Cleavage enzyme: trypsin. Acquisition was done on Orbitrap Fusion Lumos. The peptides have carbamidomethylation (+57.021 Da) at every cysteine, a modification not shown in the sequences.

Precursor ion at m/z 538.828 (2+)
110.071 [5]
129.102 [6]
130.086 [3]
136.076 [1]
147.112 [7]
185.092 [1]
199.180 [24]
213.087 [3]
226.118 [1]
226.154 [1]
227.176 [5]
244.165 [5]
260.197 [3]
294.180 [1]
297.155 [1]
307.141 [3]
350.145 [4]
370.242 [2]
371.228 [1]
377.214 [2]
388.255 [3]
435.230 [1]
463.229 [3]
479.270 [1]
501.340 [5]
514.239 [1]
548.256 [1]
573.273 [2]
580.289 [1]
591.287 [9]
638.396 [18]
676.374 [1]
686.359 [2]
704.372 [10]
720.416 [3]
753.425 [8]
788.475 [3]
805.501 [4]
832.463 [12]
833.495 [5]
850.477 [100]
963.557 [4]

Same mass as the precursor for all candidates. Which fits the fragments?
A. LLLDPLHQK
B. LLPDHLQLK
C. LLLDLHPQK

B
Count of matched b and y ions: 4 for A, 10 for B and 4 for C.

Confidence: 99%
Ion assignments: y1 147.11 | y2 260.20 | y3 388.26 | y4 501.34 | y5 638.40 | y6 753.43 | y6^2 377.21 | y7 850.48 | y8 963.56 | b2 227.18 | y1-H2O 129.10 | y1-NH3 130.09 | y3-H2O 370.24 | y3-NH3 371.23 | y7-H2O 832.46 | a2 199.18 | int. PD-CO 185.09 | int. PD 213.09 | int. PDH 350.15 | int. LPDH 463.23 | int. PDHLQ 591.29 | int. PDHLQL 704.37 | Imm-H 110.07